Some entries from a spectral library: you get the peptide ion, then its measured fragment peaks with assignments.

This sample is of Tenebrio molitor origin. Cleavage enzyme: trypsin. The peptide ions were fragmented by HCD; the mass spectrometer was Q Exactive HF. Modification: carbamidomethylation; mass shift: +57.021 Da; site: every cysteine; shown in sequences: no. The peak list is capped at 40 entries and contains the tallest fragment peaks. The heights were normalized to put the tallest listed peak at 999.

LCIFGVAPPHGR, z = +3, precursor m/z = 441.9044
110.072 186 H immonium
120.081 339 F immonium
129.102 374 internal-GV-CO
130.087 86
131.118 413
136.075 101
147.113 137
157.097 88 internal-GV
157.134 117
171.112 88 internal-VA
175.119 156 y1
183.113 128
183.149 246
201.123 101
205.097 123 internal-FG
211.143 85
232.140 86 y2
233.165 173 internal-IF-CO
233.629 106 y4^2+
246.127 422 a2
257.095 125
261.159 79 internal-IF
274.122 518 b2
282.155 433 y5^2+
304.166 204 internal-FGV
317.676 87 y6^2+
318.180 155 internal-IFG
369.199 106 y3
387.202 80 b3
424.293 118
466.252 568 y4
501.315 210
546.277 88 y5-NH3
563.305 999 y5
594.313 81
634.342 442 y6
662.861 83
733.414 75 y7
790.433 393 y8
937.501 170 y9
Confidence in the match: near certain, 99%

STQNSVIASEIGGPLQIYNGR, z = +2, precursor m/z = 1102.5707
129.103 207
136.076 501 Y immonium
159.092 128
175.119 159 y1
201.124 130
204.134 128
232.140 225 y2
243.110 156 internal-QN
250.119 308 internal-YN-CO
264.135 153
278.113 199 internal-YN
292.129 175
346.182 196 y3
416.214 336
431.191 122 b4
436.171 252
455.192 151
509.247 427 y4
518.219 132 b5
576.245 382
581.266 127
582.254 124
599.278 221 b6-H2O
617.291 145 b6
622.250 154
622.352 179
750.391 140 y6
802.403 225
960.531 225 y8
1017.547 416 y9
1074.570 999 y10
1172.599 154
1187.657 465 y11
1280.739 359
1316.698 244 y12
1342.703 166
1403.731 559 y13
1474.769 743 y14
1587.849 567 y15
1589.827 139
Confidence in the match: near certain, 99%

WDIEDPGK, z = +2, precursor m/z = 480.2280
110.072 163
120.081 406
129.102 379 y1-H2O
130.065 135
130.087 162 y1-NH3
132.081 78
136.076 764
143.118 360
147.113 284 y1
159.091 321 W immonium
170.060 222
175.119 147
187.107 82 y2-NH3
189.087 76
193.097 999
199.072 84
200.173 240
201.123 119
204.134 154 y2
214.119 72
221.092 313
235.107 85
246.182 78
265.118 80
285.087 136
301.187 669 y3
306.145 73
333.215 113
375.164 109
404.254 77
416.266 84
474.235 83
551.323 105
612.387 71
626.398 139
627.402 255
638.351 452
677.344 86
737.419 250
773.369 92 y7
Confidence in the match: near certain, 99%